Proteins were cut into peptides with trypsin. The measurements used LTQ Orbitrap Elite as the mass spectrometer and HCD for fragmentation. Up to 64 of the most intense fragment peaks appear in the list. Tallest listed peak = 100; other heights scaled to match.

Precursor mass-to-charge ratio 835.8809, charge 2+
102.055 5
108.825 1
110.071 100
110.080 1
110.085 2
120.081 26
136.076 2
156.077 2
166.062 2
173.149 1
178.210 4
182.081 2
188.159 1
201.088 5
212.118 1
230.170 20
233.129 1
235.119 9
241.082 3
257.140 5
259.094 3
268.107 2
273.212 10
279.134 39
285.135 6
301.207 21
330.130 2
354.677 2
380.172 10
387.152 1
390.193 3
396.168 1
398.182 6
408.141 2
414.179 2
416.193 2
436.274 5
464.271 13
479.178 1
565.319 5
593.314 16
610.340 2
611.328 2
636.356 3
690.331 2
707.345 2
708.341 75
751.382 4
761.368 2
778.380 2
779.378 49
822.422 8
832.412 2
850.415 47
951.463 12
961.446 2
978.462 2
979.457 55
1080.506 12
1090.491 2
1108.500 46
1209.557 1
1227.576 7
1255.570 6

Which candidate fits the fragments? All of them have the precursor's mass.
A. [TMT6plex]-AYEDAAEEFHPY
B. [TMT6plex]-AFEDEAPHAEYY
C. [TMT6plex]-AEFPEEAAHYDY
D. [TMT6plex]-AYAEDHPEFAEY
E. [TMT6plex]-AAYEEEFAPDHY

(A)
Totals of matched b and y ions: 12 for A, 2 for B, 2 for C, 4 for D and 2 for E.

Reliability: confident, 99%
Interpreted peaks: 102.06 -> imm(E), 110.07 -> imm(H), 120.08 -> imm(F), 136.08 -> imm(Y), 182.08 -> y1, 201.09 -> int(AE), 230.17 -> intact tag, 235.12 -> int(HP), 241.08 -> int(EE-H2O), 257.14 -> int(FH-CO), 259.09 -> int(EE), 273.21 -> a1, 279.13 -> y2, 285.14 -> int(FH), 301.21 -> b1, 330.13 -> int(AEE), 387.15 -> int(EDAA), 396.17 -> int(EFH-H2O), 398.18 -> y3-H2O, 408.14 -> int(YED), 414.18 -> int(EFH), 416.19 -> y3, 436.27 -> a2, 464.27 -> b2, 479.18 -> int(YEDA), 565.32 -> a3, 593.31 -> b3, 690.33 -> b4-H2O, 708.34 -> b4, 751.38 -> a5, 761.37 -> b5-H2O, 779.38 -> b5, 822.42 -> a6, 832.41 -> b6-H2O, 850.42 -> b6, 951.46 -> a7, 961.45 -> b7-H2O, 979.46 -> b7, 1080.51 -> a8, 1090.49 -> b8-H2O, 1108.50 -> b8, 1227.58 -> a9, 1255.57 -> b9